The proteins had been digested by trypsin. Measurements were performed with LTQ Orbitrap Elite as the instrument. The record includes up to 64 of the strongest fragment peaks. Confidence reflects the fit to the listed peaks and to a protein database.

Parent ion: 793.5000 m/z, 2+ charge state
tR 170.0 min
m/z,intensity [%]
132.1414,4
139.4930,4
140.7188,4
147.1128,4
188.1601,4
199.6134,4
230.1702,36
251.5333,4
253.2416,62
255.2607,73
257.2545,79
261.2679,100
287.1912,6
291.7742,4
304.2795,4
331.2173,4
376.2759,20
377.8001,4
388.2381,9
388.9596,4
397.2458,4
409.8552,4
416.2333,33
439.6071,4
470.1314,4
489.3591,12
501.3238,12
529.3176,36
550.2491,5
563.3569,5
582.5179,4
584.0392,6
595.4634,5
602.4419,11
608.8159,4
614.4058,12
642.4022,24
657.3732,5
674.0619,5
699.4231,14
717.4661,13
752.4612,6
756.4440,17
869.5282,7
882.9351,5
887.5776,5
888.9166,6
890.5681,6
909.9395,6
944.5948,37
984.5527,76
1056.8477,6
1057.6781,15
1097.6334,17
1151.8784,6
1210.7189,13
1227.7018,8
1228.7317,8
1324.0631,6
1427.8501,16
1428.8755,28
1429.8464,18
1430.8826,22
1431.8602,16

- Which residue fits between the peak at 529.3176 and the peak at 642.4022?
  Observed difference: 113.0846. Matching residue: leucine or isoleucine (L/I). Residue mass: 113.0841.

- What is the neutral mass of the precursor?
  1584.985 Da, calculated as (m/z − 1.00728) × 2.

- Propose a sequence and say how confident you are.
  [+229.1629]-GELIGGLDIIK[+229.1629]
Conf.: 0.99

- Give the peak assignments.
  230.1702 = whole tag, 287.1912 = b1, 376.2759 = y1, 388.2381 = a2, 416.2333 = b2, 489.3591 = y2, 501.3238 = a3, 529.3176 = b3, 602.4419 = y3, 614.4058 = a4, 642.4022 = b4, 699.4231 = b5, 717.4661 = y4, 756.4440 = b6, 869.5282 = b7, 887.5776 = y6, 944.5948 = y7, 984.5527 = b8, 1057.6781 = y8, 1097.6334 = b9, 1210.7189 = b10

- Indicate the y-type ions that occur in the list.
  y1, y2, y3, y4, y6, y7 and y8.

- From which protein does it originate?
  Thioredoxin domain-containing protein (MGAL_10B078904, A0A8B6DZP1), residues 304 to 314.

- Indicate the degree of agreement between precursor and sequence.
  The m/z should be 793.5001 in theory, so the error is -0.1 ppm.

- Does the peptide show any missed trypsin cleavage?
  None present.